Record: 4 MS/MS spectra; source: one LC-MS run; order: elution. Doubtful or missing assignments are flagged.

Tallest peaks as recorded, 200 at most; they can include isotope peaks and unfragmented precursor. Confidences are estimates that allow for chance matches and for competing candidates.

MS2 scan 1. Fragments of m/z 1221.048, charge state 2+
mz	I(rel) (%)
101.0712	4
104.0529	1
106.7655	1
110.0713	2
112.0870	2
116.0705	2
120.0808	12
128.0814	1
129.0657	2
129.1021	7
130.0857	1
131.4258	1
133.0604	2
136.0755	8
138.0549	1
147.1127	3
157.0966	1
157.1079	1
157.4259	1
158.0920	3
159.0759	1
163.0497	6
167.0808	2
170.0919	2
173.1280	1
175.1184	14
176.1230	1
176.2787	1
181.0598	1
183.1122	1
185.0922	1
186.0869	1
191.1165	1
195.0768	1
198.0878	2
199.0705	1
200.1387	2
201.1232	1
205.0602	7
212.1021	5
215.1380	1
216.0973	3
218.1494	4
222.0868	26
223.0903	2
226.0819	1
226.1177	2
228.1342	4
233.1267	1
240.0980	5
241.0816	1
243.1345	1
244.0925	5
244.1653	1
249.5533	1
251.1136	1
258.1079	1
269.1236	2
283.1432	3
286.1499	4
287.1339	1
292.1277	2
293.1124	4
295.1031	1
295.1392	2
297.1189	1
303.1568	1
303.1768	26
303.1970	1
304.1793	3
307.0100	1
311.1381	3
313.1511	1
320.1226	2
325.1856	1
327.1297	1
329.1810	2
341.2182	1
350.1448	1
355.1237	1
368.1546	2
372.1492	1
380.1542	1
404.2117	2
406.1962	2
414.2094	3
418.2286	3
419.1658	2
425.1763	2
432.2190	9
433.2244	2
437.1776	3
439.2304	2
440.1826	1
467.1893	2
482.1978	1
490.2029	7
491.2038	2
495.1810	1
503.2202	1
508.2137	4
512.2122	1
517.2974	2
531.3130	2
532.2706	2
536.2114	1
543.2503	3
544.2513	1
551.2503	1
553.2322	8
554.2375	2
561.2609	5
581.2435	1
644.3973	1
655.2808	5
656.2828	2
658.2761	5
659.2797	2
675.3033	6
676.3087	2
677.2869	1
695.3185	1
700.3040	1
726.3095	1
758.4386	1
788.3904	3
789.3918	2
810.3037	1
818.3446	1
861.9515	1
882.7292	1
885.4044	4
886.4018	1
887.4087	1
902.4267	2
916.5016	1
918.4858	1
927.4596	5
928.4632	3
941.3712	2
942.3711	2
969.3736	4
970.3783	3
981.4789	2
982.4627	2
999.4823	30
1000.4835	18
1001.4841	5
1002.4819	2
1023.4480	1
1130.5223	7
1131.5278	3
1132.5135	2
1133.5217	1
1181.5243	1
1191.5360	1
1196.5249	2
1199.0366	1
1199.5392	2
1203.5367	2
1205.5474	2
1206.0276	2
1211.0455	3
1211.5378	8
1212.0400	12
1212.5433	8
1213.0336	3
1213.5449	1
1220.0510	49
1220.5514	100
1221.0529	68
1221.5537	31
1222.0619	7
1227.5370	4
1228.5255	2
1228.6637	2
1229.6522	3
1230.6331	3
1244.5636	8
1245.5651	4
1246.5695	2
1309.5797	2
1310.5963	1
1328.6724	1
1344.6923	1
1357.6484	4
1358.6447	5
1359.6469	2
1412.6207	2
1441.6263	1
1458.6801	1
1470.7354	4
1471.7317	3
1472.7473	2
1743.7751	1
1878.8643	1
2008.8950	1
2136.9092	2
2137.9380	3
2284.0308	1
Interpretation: DQQ(deam)SAFYEILNMPNLNEEQR with an M+1 precursor
Est. probability: 80%
Close rivals: anything else [20%]
Annotation: y1 at 175.1184, y2 at 303.1768, y3 at 432.2190, y4 at 561.2609, y5 at 675.3033, y6 at 788.3904, y7 at 902.4267, y8 at 999.4823, y9 at 1130.5223, y10 at 1244.5636, y11 at 1357.6484, y12 at 1470.7354, b2 at 244.0925, b12 at 1441.6263, b17 at 2008.8950, y1-H2O at 157.1079, y1-NH3 at 158.0920, y2-NH3 at 286.1499, y3-H2O at 414.2094, y4-H2O at 543.2503, y5-NH3 at 658.2761, y7-NH3 at 885.4044, y8-H2O at 981.4789, y8-NH3 at 982.4627, y10-NH3 at 1227.5370, b2-H2O at 226.0819, b3-H2O at 355.1237, a2 at 216.0973, parent-H2O++ at 1211.5378, parent++ at 1220.5514, SA internal at 159.0759, LN-CO internal at 200.1387, PN internal at 212.1021, EI-CO internal at 215.1380, LN internal at 228.1342, EI internal at 243.1345, QQ(deam) internal at 258.1079, FY-CO internal at 283.1432, YE internal at 293.1124, FY internal at 311.1381, PNL internal at 325.1856, ILN internal at 341.2182, YEI internal at 406.1962, PNLN internal at 439.2304, FYE internal at 440.1826, imm(Q) at 101.0712, imm(M) at 104.0529, imm(R-NH3) at 112.0870, imm(F) at 120.0808, imm(Y) at 136.0755, y1 M+1 at 176.1230, y2 M+1 at 304.1793, y3 M+1 at 433.2244, y4-H2O M+1 at 544.2513, y5-NH3 M+1 at 659.2797, y5 M+1 at 676.3087, y6 M+1 at 789.3918, y7-NH3 M+1 at 886.4018, y7-NH3 M+2 at 887.4087, y8 M+1 at 1000.4835, y8 M+2 at 1001.4841, y8 M+3 at 1002.4819, y9 M+1 at 1131.5278, parent-H2O++ M+1 at 1212.0400, parent-H2O++ M+2 at 1212.5433, parent++ M+1 at 1221.0529, parent++ M+2 at 1221.5537, parent++ M+3 at 1222.0619, y10 M+1 at 1245.5651, y10 M+2 at 1246.5695, y11 M+1 at 1358.6447, y11 M+2 at 1359.6469, y12 M+1 at 1471.7317, y12 M+2 at 1472.7473

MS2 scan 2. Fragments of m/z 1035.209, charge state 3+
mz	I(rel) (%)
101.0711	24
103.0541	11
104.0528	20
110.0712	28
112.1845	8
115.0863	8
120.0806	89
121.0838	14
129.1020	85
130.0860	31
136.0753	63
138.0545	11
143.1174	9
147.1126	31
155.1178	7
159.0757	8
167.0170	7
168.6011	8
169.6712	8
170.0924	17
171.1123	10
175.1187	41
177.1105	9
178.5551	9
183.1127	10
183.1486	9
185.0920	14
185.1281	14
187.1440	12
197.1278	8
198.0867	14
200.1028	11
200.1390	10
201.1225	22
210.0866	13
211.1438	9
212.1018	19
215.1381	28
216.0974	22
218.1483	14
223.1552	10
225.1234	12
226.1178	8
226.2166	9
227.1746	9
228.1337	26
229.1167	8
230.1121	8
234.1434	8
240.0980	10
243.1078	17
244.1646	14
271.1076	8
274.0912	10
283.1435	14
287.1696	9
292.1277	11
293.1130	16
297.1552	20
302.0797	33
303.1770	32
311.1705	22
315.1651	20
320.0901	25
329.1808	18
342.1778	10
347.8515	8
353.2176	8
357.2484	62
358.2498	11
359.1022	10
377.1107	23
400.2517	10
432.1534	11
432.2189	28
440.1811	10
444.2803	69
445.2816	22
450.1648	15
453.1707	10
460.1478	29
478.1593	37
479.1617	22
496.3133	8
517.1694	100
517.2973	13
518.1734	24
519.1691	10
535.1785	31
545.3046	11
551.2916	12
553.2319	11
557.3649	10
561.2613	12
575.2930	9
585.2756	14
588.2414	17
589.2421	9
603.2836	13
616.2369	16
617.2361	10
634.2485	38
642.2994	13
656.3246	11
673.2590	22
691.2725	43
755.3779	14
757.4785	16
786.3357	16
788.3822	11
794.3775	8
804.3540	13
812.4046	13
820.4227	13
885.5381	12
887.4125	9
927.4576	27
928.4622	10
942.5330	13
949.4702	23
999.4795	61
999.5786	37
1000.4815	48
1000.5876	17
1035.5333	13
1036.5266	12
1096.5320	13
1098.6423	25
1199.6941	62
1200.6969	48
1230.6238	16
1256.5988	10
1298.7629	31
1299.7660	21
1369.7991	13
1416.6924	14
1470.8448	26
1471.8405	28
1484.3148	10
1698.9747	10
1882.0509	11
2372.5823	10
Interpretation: (fo)-GSM(ox)GTGVGLGGFGGAGVGGITAVTVNQSLLSPLK
Est. probability: 90%
Calculated monoisotopic mass: 3102.6019 Da
Order taken from the database: G1-M3, G10-I20, S28-L29, P32-L33
Annotation: y1 at 147.1126, y3 at 357.2484, y4 at 444.2803, y5 at 557.3649, y7 at 757.4785, y8 at 885.5381, y9 at 999.5786, y10 at 1098.6423, y11 at 1199.6941, y12 at 1298.7629, y13 at 1369.7991, y14 at 1470.8448, b3 at 320.0901, b4 at 377.1107, b5 at 478.1593, b6 at 535.1785, b7 at 634.2485, b8 at 691.2725, b9 at 804.3540, y1-H2O at 129.1020, y1-NH3 at 130.0860, b3-H2O at 302.0797, b4-H2O at 359.1022, b5-H2O at 460.1478, b6-H2O at 517.1694, b7-H2O at 616.2369, b8-H2O at 673.2590, b9-H2O at 786.3357, a5 at 450.1648, GL-CO internal at 143.1174, GT internal at 159.0757, GL internal at 171.1123, VT-H2O internal at 183.1127, PL-CO internal at 183.1486, SP internal at 185.0920, IT-CO internal at 187.1440, IT-H2O internal at 197.1278, QS-H2O internal at 198.0867, VT internal at 201.1225, PL internal at 211.1438, IT internal at 215.1381, QS internal at 216.0974, LL internal at 227.1746, GLG internal at 228.1337, NQ internal at 243.1078, TVN-H2O internal at 297.1552, QSL-H2O internal at 311.1705, TVN internal at 315.1651, QSL internal at 329.1808, VNQ internal at 342.1778, imm(Q) at 101.0711, imm(M) at 104.0528, imm(F) at 120.0806, imm(F) M+1 at 121.0838, y3 M+1 at 358.2498, y4 M+1 at 445.2816, b5 M+1 at 479.1617, b6-H2O M+1 at 518.1734, b7-H2O M+1 at 617.2361, y9 M+1 at 1000.5876, y11 M+1 at 1200.6969, y12 M+1 at 1299.7660, y14 M+1 at 1471.8405

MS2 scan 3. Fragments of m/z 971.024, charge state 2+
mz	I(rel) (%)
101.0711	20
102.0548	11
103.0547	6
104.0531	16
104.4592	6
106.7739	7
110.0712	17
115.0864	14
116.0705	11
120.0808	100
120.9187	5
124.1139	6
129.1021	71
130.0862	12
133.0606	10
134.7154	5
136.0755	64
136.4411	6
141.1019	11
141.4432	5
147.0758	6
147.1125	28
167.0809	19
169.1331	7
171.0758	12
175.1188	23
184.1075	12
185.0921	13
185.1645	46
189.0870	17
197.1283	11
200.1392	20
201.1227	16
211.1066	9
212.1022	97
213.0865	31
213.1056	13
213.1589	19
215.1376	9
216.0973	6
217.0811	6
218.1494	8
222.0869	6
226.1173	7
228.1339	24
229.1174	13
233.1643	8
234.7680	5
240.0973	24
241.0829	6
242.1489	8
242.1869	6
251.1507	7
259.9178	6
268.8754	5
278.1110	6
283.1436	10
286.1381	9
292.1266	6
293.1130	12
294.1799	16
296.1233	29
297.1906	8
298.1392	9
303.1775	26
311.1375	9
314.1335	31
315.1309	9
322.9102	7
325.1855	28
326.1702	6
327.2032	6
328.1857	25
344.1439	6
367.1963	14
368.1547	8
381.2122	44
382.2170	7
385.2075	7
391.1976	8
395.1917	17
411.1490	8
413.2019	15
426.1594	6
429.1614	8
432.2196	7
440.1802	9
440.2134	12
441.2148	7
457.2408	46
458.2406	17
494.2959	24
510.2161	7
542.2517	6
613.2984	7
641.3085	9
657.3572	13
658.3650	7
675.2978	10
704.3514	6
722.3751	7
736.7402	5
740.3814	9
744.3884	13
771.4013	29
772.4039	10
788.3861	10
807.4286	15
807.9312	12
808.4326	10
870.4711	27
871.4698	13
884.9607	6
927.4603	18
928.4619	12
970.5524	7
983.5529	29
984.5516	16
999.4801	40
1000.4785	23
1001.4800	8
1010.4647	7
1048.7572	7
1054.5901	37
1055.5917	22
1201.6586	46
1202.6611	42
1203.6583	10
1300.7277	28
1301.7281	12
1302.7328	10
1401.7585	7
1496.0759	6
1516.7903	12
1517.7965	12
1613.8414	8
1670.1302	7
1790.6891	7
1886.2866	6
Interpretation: VLDPN(deam)TVFALVNYISFK
Est. probability: 99%
Calculated monoisotopic mass: 1940.0295 Da
Order taken from the database: V1-L2, N5-T6
Annotation: y1 at 147.1125, y2 at 294.1799, y3 at 381.2122, y4 at 494.2959, y5 at 657.3572, y6 at 771.4013, y7 at 870.4711, y8 at 983.5529, y9 at 1054.5901, y10 at 1201.6586, y11 at 1300.7277, y13 at 1516.7903, y14 at 1613.8414, y14++ at 807.4286, b2 at 213.1589, b3 at 328.1857, b6 at 641.3085, b7 at 740.3814, y1-H2O at 129.1021, y1-NH3 at 130.0862, b7-H2O at 722.3751, a2 at 185.1645, PN(deam)T-H2O internal at 296.1233, PN(deam)T internal at 314.1335, LDP internal at 326.1702, LVN internal at 327.2032, NYI internal at 391.1976, PN(deam)TV internal at 413.2019, DPN(deam)T internal at 429.1614, imm(F) at 120.0808, imm(Y) at 136.0755, y3 M+1 at 382.2170, y5 M+1 at 658.3650, y6 M+1 at 772.4039, y14++ M+1 at 807.9312, y14++ M+2 at 808.4326, y7 M+1 at 871.4698, y8 M+1 at 984.5516, y9 M+1 at 1055.5917, y10 M+1 at 1202.6611, y10 M+2 at 1203.6583, y11 M+1 at 1301.7281, y11 M+2 at 1302.7328, y13 M+1 at 1517.7965

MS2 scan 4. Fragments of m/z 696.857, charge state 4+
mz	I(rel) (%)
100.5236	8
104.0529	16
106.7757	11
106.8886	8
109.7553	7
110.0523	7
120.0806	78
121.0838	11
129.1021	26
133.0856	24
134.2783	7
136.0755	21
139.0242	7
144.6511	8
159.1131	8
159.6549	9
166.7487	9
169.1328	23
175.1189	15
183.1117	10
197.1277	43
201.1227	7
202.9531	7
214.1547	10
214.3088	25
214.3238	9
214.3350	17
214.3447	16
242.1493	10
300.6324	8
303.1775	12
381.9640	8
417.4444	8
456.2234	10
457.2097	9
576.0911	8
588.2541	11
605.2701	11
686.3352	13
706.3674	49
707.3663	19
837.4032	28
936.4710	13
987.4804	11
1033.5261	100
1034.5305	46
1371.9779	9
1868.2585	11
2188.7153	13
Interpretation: QLTMMVAFTTITNQGLPVMPTFWR with an M+1 precursor
Est. probability: 80%
Close rivals: QLTMMVAFTTITN(deam)QGLPVMPTFWR [5%]; anything else [15%]
The extra dalton could be deamidation or an isotope peak.
Annotation for the leading candidate: y1 at 175.1189, y5 at 706.3674, y6 at 837.4032, y7 at 936.4710, y8 at 1033.5261, b2 at 242.1493, b5 at 605.2701, b4-H2O at 456.2234, b4-NH3 at 457.2097, b5-NH3 at 588.2541, b6-H2O at 686.3352, a2 at 214.1547, PV-CO internal at 169.1328, PV internal at 197.1277, imm(M) at 104.0529, imm(F) at 120.0806, imm(F) M+1 at 121.0838, y5 M+1 at 707.3663, y8 M+1 at 1034.5305

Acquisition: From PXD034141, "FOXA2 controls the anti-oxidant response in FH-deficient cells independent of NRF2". In terms of species, the sample is from Mus musculus. Recorded for this sample: strain: Fh1fl/fl cell line; material: cells; genotype: wild type (Fh1 floxed); time: 48 hours culture; extract: RIME immunoprecipitation, on-bead tryptic digest. The digest was prepared with trypsin. The instrument in this experiment was Q Exactive HF; ions were fragmented by HCD.